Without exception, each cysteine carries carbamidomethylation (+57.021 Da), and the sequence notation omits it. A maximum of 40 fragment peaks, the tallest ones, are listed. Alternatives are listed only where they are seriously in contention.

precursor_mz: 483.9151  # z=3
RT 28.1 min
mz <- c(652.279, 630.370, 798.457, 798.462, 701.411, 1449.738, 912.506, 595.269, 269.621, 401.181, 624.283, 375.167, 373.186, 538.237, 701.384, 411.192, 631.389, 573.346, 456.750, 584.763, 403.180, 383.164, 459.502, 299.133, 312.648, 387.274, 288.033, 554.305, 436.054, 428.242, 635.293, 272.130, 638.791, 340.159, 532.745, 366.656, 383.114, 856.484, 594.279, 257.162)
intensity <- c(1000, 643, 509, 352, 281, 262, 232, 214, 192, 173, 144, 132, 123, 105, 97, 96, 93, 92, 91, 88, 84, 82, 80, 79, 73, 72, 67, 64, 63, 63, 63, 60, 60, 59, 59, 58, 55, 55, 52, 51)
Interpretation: RDEHGGPAGWIVR, probability 99%
Mods: none | Error: -2.6 ppm | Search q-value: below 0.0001 | Precursor neutral mass: 1448.723 Da | Order not shown by the fragments: R1-D2, I11-R13
Peak annotations: y(2)-NH3 (257.16), b(4)++ (269.62), b(2) (272.13), b(7)-NH3++ (366.66), a(3) (373.19), b(7)++ (375.17), b(3)-H2O (383.16), y(3) (387.27), b(3) (401.18), y(8)++ (428.24), y(9)++ (456.75), b(4) (538.24), y(4) (573.35), b(5) (595.27), a(6) (624.28), y(5) (630.37), b(6) (652.28), y(6) (701.41), y(7) (798.46), y(9) (912.51), prec (1449.74)

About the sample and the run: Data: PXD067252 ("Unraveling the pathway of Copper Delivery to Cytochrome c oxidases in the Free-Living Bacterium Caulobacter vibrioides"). The sample analysed here came from Caulobacter vibrioides NA1000. The sample: strain: NA1000; material: whole cells. Digest: trypsin. Acquisition instrument: timsTOF Pro.